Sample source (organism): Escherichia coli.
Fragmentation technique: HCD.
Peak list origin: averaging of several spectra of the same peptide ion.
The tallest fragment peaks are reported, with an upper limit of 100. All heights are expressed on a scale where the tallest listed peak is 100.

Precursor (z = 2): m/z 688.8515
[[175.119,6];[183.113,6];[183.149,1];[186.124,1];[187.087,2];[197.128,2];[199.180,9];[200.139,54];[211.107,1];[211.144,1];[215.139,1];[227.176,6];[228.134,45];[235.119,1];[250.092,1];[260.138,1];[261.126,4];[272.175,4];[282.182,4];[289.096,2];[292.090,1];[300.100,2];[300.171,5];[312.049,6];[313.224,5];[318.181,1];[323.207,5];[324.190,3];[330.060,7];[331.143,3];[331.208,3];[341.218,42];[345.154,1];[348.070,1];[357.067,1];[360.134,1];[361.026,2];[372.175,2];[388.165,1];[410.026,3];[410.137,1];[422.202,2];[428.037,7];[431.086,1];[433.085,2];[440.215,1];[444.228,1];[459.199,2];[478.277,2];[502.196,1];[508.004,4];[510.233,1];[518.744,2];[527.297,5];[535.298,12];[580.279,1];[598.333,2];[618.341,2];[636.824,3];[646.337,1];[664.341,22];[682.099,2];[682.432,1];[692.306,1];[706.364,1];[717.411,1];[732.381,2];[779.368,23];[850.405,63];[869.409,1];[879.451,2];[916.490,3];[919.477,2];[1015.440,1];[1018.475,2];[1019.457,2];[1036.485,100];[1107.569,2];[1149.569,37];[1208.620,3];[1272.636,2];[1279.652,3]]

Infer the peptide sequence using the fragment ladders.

The uncharged mass of the precursor at m/z 688.8515 (2+) is 1375.688 Da.

Starting from water plus a proton (19.018), the y series reads from the C-terminus:
y1 175.119: +156.101 = R
y ion 331.208: +156.089 = tentatively R, or G + V, order unknown
y ion 478.277: +147.069 = F
y ion 535.298: +57.021 = G
y ion 664.341: +129.043 = E
y ion 779.368: +115.027 = D
y ion 850.405: +71.037 = A
y ion 1036.485: +186.080 = W
y ion 1149.569: +113.084 = L/I
What remains between the final y ion and the whole peptide (MH+)? 227.13 = tentatively A + R, or L/I + N, or Q + V, order unknown

For the b series, read from the N-terminus and start from a proton (1.007):
b2 228.134: +227.127 = tentatively A + R, or L/I + N, or Q + V, order unknown
b3 341.218: +113.084 = L/I
b4 527.297: +186.079 = W
b5 598.333: +71.036 = A

Partial sequence: <227.127>LWADEGF<156.089>R. L stands for leucine or isoleucine, which have the same mass.

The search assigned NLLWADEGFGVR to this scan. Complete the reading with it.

227.127 Da is NL, whose residues add up to 227.127.
156.089 Da is GV, whose residues add up to 156.090.
Calculated mass 1375.688 Da; observed 1375.688 Da.

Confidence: almost certain, 99%
Assigned peaks: y(1) at 175.119, internal LL-CO at 199.180, a(2) at 200.139, b(2)-NH3 at 211.107, internal LL at 227.176, b(2) at 228.134, internal LW-CO at 272.175, internal LW at 300.171, a(3) at 313.224, b(3)-H2O at 323.207, b(3)-NH3 at 324.190, y(3) at 331.208, b(3) at 341.218, y(4) at 478.277, internal WADE at 502.196, y(9)-NH3++ at 510.233, y(9)++ at 518.744, b(4) at 527.297, y(5) at 535.298, b(5) at 598.333, y(6) at 664.341, y(7) at 779.368, y(8) at 850.405, y(9)-H2O at 1018.475, y(9)-NH3 at 1019.457, y(9) at 1036.485, y(10) at 1149.569